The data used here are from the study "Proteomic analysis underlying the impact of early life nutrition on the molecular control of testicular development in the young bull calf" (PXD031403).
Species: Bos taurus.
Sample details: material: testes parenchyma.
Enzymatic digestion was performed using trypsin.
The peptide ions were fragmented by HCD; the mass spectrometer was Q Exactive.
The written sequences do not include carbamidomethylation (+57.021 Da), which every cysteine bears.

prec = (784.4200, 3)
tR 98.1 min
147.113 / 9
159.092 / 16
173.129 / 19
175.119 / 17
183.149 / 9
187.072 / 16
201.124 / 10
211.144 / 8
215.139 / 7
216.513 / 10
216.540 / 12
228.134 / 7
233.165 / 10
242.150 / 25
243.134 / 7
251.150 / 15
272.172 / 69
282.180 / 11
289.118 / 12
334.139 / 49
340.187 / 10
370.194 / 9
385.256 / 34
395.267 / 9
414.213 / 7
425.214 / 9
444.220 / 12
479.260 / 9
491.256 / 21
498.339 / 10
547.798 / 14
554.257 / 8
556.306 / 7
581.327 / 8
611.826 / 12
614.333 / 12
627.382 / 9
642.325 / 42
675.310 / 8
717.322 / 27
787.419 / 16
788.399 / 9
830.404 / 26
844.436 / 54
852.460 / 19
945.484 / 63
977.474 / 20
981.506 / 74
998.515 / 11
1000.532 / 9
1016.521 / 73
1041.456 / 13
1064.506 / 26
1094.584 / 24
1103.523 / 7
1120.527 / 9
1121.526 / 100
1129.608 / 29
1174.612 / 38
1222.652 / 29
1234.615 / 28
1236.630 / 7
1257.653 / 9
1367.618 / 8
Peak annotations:
y1	175.119
int PL-CO	183.149
int PL	211.144
int LE-CO	215.139
int IQ	242.150
int LE	243.134
b2	251.150
y2	272.172
int PLE	340.187
b6 2+	370.194
y3	385.256
y7-NH3 2+	414.213
b4	479.260
b8 2+	491.256
y4	498.339
b9 2+	547.798
y10-H2O 2+	556.306
int PLEIQ	581.327
b10 2+	611.826
a5	614.333
y5	627.382
b5	642.325
y6	787.419
y7	844.436
b7	852.460
y8	945.484
b8	981.506
y9-H2O	998.515
y9	1016.521
b9	1094.584
y10	1129.608
b10	1222.652
y11	1257.653
Potential peptides:
  LHVEYPLEIQIATGCELLPR (firm)
Modifications: only the fixed ones | Error: +1.1 ppm | Intensity explained: 58% | Bonds covered: 17 of 19 | Observed mass: 2350.238 Da
Another precursor seems to contribute: DAFLGSFLYEYSR/2 at m/z 784.38, with b2 187.072, b3 334.139, y3 425.214, y4 554.257, y5 717.322, y6 830.404, y7 977.474, y8 1064.506, y9 1121.526, y10 1234.615